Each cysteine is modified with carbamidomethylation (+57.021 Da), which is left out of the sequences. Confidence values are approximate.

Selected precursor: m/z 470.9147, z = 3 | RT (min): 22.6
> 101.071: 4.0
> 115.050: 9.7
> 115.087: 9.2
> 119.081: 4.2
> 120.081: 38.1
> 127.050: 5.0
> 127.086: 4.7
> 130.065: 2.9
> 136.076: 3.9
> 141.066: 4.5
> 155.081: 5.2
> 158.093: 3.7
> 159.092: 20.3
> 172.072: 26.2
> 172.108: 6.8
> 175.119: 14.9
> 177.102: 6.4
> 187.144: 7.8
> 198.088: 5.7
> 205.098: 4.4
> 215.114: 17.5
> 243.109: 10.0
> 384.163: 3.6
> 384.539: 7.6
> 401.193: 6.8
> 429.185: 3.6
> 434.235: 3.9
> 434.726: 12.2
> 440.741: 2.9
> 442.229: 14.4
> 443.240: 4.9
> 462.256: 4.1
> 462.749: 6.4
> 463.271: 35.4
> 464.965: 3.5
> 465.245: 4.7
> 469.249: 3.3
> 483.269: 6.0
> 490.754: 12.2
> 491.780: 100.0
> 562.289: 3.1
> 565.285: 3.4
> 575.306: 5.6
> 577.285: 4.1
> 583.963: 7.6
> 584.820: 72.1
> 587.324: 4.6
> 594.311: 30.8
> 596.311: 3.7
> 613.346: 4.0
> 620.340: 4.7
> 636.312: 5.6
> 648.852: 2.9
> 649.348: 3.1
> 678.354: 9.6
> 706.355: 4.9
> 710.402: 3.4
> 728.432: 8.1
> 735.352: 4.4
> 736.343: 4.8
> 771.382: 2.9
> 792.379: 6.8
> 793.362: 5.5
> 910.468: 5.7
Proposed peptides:
1) GGGAWGPGR(me2)GGAGGLR | about even
Labelled peaks: b2 115.050; internal GP-CO 127.086; internal GP 155.081; y1-NH3 158.093; imm W 159.092; b3 172.072; y1 175.119; a4 215.114; b4 243.109; a5 401.193; b5 429.185; y10 2+ 463.271; precursor-NH3 3+ 465.245; y11-NH3 2+ 483.269; y11 2+ 491.780; y12 2+ 584.820; y7 587.324; y13 2+ 620.340; y14 2+ 648.852; y14 2+ M+1 649.348

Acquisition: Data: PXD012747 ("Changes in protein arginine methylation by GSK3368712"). Biological source: Homo sapiens. The sample was digested using trypsin. Method used for fragmentation: HCD.